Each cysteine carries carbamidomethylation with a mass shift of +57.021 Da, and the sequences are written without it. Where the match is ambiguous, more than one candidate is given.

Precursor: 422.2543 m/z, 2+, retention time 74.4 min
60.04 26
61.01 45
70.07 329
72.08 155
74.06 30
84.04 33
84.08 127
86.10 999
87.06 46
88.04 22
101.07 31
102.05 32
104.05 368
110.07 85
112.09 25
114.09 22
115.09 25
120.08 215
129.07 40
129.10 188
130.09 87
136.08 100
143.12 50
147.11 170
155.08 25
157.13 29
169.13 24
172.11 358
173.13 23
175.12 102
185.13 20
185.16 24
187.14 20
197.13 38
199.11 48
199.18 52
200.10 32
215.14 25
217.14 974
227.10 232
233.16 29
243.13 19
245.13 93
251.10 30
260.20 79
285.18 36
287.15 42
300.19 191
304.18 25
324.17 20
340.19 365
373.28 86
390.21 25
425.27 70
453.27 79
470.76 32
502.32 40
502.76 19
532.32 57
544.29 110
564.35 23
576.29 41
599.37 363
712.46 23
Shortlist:
  MLPELIK - confident
Molecular formula: C39H70N8O10S
Monoisotopic mass: 842.4936 Da
Error: +0.6 ppm
Matched intensity: 69%
Cleavages seen: 6 of 6
From protein: glutamine--fructose-6-phosphate transaminase (isomerizing) (GFPT2, A0A671WGV0)
Protein positions: 527-533
Taxon: Sparus aurata
Observed mass: 842.494 Da
Identified fragments:
ion	m/z
y1	147.11
y2	260.20
y3	373.28
y4	502.32
y5	599.37
y5^2+	300.19
y6	712.46
b2	245.13
y1-H2O	129.10
y1-NH3	130.09
a2	217.14
PE-CO internal	199.11
EL-CO internal	215.14
PE internal	227.10
EL internal	243.13
LPE internal	340.19
LPEL internal	453.27
immonium P	70.07
immonium E-H2O	84.04
immonium K-NH3	84.08
immonium L/I	86.10
immonium E	102.05
immonium M	104.05

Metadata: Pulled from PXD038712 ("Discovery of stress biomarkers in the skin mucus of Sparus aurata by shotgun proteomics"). Biological source: Sparus aurata. The sample: material: skin mucus; treatment: hypoxia. Digested with trypsin. Analysis was carried out on Q Exactive.